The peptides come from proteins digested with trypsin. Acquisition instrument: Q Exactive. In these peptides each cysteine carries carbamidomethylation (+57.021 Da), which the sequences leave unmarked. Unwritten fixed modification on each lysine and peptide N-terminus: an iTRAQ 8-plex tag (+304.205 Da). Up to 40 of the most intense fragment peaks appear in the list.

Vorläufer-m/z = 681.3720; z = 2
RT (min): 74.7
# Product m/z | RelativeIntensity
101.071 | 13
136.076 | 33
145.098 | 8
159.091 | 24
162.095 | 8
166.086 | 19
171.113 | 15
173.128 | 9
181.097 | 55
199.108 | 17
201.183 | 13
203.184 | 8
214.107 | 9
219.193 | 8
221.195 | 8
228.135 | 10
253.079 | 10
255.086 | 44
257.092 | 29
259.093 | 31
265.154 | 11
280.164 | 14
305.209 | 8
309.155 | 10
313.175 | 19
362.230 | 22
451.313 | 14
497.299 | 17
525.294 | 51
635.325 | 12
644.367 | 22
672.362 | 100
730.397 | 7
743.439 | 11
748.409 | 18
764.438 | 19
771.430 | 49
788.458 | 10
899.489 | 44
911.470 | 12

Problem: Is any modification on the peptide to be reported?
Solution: No, nothing to report.

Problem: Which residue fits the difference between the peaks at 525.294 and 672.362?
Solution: gap=147.068; residue=phenylalanine (F); residue mass=147.068

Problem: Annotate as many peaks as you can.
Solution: 166.09 (y1 +F), 265.15 (y2 +V), 362.23 (b1 +G), 525.29 (b2 +Y), 672.36 (b3 +F), 771.43 (b4 +V), 899.49 (b5 +Q), 497.30 (a2), 644.37 (a3), 743.44 (a4), 171.11 (PT-CO internal), 181.10 (PT-H2O internal), 199.11 (PT internal), 228.14 (VQ internal), 101.07 (immonium Q), 136.08 (immonium Y), 305.21 (intact tag)

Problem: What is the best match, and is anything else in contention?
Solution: GYFVQPTVF
Probability: 99%

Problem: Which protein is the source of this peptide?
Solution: Aldehyde dehydrogenase 1A1 (ALDH1A1, P00352), residues 379 to 387.

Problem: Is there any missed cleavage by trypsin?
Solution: There are none.